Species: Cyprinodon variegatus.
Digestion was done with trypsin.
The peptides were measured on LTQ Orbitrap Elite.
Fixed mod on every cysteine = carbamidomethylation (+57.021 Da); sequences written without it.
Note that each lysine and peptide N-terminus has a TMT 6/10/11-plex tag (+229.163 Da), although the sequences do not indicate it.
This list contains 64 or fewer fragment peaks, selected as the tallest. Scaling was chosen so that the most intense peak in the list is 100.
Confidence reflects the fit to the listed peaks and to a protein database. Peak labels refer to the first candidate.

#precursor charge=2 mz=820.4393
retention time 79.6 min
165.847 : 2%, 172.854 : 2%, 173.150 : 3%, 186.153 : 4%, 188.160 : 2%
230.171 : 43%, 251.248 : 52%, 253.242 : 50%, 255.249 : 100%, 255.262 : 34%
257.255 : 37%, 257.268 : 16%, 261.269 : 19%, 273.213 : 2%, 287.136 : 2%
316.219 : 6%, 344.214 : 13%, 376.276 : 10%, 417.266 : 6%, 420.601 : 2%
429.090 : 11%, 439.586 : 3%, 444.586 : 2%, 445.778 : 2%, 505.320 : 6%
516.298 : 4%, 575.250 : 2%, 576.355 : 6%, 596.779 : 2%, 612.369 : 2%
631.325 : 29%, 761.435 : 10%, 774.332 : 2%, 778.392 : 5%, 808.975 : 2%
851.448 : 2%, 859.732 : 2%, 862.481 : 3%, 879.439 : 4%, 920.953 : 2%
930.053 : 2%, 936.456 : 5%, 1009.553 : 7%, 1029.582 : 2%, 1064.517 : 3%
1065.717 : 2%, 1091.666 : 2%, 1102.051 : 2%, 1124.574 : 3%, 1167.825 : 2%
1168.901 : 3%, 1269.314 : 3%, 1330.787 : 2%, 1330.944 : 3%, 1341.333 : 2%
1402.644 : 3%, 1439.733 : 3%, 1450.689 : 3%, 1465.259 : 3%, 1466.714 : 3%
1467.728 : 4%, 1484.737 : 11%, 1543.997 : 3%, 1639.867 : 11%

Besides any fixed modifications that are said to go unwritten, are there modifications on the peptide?
No.

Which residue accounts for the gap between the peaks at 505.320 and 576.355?
Here the gap is 71.035, a match for alanine (A) with its residue mass of 71.037.

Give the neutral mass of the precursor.
It is 1638.864 Da, since (m/z − 1.00728) × 2 gives that value.

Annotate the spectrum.
y1+ 376.276, y2+ 505.320, y3+ 576.355, y5+ 761.435, y6+ 862.481, y7+ 1009.553, y8+ 1124.574, b1+ 344.214, b3+ 516.298, b4+ 631.325, b5+ 778.392, b6+ 879.439, b7+ 936.456, b8+ 1064.517, a1+ 316.219, a2+ 417.266, a6+ 851.448, prec+ 1639.867, int(TGQ) 287.136, intact tag 230.171

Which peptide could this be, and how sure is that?
1. NTADFTGQAEK [99%]

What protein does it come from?
2',3'-cyclic-nucleotide 3'-phosphodiesterase (A0A3Q2DYE9), residues 511 to 521.